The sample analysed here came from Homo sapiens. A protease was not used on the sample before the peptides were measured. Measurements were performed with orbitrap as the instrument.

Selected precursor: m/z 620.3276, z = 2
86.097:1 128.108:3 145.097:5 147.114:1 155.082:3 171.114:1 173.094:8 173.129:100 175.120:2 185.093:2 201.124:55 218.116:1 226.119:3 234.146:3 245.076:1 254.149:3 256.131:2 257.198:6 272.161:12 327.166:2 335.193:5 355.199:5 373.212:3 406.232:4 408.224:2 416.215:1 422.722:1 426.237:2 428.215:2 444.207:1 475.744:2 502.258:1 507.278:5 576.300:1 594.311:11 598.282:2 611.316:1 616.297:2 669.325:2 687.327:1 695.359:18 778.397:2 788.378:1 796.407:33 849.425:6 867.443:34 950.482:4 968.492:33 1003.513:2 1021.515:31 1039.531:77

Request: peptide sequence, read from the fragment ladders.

A neutral mass of 1238.641 Da follows from the precursor at m/z 620.3276 with charge 2+.

y-ion ladder, read starting at the C-terminus, from H2O plus a proton (19.018):
y1 147.114: +128.096 = K
y2 234.146: +87.032 = S
y3 335.193: +101.047 = T
y4 406.232: +71.039 = A
y5 507.278: +101.046 = T
y6 594.311: +87.033 = S
y7 695.359: +101.048 = T
y8 796.407: +101.048 = T
y9 867.443: +71.036 = A
y10 968.492: +101.049 = T
y11 1039.531: +71.039 = A
Last y ion to MH+: 200.12 = maybe L/I + S, or T + V; order not shown

Take a proton (1.007) as the start and read the b series from the N-terminus:
b2 201.124: +200.117 = maybe L/I + S, or T + V; order not shown
b3 272.161: +71.037 = A
b4 373.212: +101.051 = T

Reading, N- to C-terminus: [200.117 Da]ATATTSTATSK (unresolved stretches are given as masses).

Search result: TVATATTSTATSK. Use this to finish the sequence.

The gap of 200.117 is TV, calculated 200.116.
Total: 1238.635 Da calculated, 1238.641 Da from the precursor.

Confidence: high
Peak annotations: 173.129 a2; 1039.531 y11; 201.124 b2; 867.443 y9; 796.407 y8; 968.492 y10; 1021.515 y11-H2O; 695.359 y7; 272.161 b3; 594.311 y6; 173.094 int. AT; 849.425 y9-H2O; 507.278 y5; 355.199 b4-H2O; 335.193 y3; 145.097 int. AT-CO; 950.482 y10-H2O; 406.232 y4; 373.212 b4; 254.149 b3-H2O; 234.146 y2; 155.082 int. AT-H2O; 475.744 y10-H2O++; 778.397 y8-H2O; 426.237 b5-H2O; 147.114 y1; 171.114 int. VA; 611.316 p-H2O++; 576.300 y6-H2O